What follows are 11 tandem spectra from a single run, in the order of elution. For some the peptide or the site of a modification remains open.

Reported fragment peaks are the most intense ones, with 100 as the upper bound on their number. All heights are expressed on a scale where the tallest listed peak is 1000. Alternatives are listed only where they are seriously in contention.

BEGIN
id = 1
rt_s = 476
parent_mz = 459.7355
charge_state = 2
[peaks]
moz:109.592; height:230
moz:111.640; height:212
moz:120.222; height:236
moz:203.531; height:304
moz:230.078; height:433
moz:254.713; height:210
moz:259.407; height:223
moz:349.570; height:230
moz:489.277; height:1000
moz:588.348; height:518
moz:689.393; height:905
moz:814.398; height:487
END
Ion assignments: 230.078 b2, 489.277 y4, 588.348 y5, 689.393 y6
Top hit: NDTVNSLR (fairly high, 90%)

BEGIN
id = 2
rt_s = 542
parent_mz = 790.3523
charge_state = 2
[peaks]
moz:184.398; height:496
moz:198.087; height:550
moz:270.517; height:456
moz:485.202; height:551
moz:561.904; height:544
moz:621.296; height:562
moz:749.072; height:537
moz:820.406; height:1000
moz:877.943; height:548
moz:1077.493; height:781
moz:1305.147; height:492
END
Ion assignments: 198.087 b3-H2O, 485.202 b6-H2O, 621.296 y6, 820.406 y8, 1077.493 y10
Top hit: ASGASEQEAQSMAGQK (low, 60%)

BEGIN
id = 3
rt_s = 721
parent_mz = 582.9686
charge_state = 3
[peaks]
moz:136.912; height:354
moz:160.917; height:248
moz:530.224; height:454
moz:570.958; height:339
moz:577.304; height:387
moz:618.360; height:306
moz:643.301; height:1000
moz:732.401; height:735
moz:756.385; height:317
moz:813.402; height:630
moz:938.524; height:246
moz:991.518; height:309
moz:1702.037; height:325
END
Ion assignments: 530.224 b4, 577.304 prec-NH3³⁺, 618.360 y5, 643.301 b5, 732.401 y6, 756.385 b6, 813.402 b7, 991.518 y9
Top hit: ERDEILGTTNDSLRK (fairly high, 90%)

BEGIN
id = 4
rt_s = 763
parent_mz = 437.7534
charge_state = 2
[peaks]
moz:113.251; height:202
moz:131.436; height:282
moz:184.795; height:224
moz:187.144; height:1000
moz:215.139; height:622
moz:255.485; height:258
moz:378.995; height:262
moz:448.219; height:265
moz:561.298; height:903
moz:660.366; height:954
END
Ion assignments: 187.144 a2, 215.139 b2, 448.219 y4, 561.298 y5, 660.366 y6
Top hit: TLVLESGR (fairly high, 90%)

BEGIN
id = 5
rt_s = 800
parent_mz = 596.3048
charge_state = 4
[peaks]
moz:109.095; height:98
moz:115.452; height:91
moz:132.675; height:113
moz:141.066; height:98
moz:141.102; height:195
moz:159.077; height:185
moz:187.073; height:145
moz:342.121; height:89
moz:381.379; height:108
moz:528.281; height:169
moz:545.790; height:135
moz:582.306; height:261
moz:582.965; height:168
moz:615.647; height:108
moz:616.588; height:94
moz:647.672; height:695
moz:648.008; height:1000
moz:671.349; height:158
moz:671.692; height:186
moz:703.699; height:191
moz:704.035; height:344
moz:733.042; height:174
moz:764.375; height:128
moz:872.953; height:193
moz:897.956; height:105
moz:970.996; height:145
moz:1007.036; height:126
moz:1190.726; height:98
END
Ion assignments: 159.077 a2, 187.073 b2, 582.306 y10²⁺, 647.672 y17³⁺, 648.008 y17³⁺ iso1, 671.349 y18³⁺, 703.699 y19³⁺, 704.035 y19³⁺ iso1, 872.953 y15²⁺, 970.996 y17²⁺
Top hit: GESPAPVPVRNDQMARPAYQAK (fairly high, 90%)

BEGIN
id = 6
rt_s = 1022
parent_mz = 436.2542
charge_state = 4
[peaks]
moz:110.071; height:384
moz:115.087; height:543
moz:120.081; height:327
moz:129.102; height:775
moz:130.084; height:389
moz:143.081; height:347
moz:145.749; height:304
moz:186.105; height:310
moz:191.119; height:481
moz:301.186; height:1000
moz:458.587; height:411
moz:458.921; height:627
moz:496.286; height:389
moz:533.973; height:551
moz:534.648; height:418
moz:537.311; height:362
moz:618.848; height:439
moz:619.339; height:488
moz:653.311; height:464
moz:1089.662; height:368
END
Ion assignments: 110.071 imm H, 115.087 a2, 129.102 y1-H2O, 130.084 y1-NH3, 143.081 b2, 301.186 y3, 458.587 y12³⁺, 458.921 y12³⁺ iso1, 496.286 y13³⁺, 533.973 y14³⁺, 618.848 y11²⁺
Top hit: AALLHIKETEHVVPGK (fairly high, 90%)

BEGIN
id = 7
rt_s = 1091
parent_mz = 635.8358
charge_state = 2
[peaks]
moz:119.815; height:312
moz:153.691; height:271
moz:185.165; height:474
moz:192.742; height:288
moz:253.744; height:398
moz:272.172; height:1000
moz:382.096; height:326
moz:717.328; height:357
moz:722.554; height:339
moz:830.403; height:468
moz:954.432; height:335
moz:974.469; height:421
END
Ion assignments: 185.165 a2, 272.172 y2, 717.328 y7, 830.403 y8
Top hit: IVEVLGSADDPR (fairly high, 90%)

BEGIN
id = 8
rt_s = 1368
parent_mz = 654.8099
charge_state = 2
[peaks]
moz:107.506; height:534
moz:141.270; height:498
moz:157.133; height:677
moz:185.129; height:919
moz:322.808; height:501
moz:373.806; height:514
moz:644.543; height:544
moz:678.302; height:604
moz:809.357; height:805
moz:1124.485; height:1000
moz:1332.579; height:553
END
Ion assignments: 157.133 a2, 185.129 b2, 678.302 y5, 809.357 y6, 1124.485 y9
Top hit: IASDIMWESEK (fairly high, 90%)

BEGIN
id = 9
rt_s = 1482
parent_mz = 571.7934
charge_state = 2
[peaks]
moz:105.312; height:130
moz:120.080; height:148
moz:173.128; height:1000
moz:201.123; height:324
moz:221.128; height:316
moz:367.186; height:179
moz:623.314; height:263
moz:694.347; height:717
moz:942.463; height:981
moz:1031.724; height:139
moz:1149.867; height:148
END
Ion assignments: 120.080 imm F, 173.128 a2, 201.123 b2, 623.314 y5, 694.347 y6, 942.463 y8
Top hit: TVTFAEYVGR (fairly high, 90%)

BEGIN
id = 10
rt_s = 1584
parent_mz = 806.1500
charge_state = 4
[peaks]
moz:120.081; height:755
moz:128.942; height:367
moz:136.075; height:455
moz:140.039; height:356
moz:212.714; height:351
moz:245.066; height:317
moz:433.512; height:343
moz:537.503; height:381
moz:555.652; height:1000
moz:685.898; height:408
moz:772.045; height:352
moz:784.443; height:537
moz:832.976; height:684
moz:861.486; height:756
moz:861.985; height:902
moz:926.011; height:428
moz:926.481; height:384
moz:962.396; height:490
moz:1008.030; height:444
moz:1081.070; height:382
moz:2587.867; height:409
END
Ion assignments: 120.081 imm F, 136.075 imm Y, 555.652 y16³⁺, 784.443 y15²⁺, 832.976 y16²⁺, 861.486 y17²⁺, 861.985 y17²⁺ iso1, 926.011 y18²⁺, 962.396 b8, 1081.070 y20²⁺
Top hit: NRDDAENFVFYEGPPTANGKPGIHHVIAR (low, 60%)

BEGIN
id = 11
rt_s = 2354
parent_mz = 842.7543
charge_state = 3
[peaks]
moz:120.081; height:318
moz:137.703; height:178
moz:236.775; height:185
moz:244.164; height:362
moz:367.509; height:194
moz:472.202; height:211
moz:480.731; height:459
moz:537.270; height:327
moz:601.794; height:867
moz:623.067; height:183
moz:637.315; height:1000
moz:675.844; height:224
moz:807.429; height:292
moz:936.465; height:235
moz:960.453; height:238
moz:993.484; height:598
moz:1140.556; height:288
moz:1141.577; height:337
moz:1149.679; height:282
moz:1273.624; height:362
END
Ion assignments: 120.081 imm F, 244.164 y2, 480.731 b8²⁺, 537.270 b9²⁺, 601.794 b10²⁺, 637.315 b11²⁺, 807.429 y7, 936.465 y8, 960.453 b8, 993.484 y9, 1140.556 y10, 1273.624 b11
Top hit: HIHLSQEDLEALFGEGYELTPK (fairly high, 90%)

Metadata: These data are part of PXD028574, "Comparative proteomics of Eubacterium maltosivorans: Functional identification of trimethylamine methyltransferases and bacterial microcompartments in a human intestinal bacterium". The analysed material came from Eubacterium maltosivorans. Eubacterium maltosivorans, a human gut bacterium, was grown on different quaternary amines (carnitine, choline, betaine) and a further condition to identify proteins such as trimethylamine methyltransferases and bacterial microcompartment proteins involved in their degradation. Each condition was done in two biological replicates and analysed by shotgun proteomics. Recorded for this sample: material: cells; medium: basal medium with 2.5 g/L peptone and 2.5 g/L yeast extract; treatment: carnitine; dose: 20 mM; time: late exponential phase. Enzymatic digestion was performed using trypsin. Acquired on Orbitrap Exploris 480 with HCD.